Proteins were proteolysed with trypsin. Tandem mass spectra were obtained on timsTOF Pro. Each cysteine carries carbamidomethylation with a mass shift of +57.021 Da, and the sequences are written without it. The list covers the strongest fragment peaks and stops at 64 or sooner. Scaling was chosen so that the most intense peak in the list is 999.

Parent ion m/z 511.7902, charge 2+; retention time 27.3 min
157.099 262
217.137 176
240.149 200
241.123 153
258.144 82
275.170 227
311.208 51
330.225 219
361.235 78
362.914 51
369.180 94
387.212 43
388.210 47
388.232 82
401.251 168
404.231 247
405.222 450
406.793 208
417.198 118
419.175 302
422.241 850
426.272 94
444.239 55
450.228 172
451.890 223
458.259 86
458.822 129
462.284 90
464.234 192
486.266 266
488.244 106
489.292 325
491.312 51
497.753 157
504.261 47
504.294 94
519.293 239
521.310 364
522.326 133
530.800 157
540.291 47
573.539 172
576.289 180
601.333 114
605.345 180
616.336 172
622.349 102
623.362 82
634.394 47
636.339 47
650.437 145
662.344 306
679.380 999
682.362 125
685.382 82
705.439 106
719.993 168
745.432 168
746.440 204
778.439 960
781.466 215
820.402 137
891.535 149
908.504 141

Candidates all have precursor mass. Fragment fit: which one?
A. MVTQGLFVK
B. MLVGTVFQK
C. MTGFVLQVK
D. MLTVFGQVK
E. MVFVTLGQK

B, MLVGTVFQK.

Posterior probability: 99%
Explained peaks:
| m/z | ion |
|---|---|
| 217.137 | a2 |
| 258.144 | y2-NH3 |
| 275.170 | y2 |
| 404.231 | y3-H2O |
| 422.241 | y3 |
| 521.310 | y4 |
| 601.333 | b6 |
| 622.349 | y5 |
| 662.344 | y6-NH3 |
| 679.380 | y6 |
| 778.439 | y7 |
| 891.535 | y8 |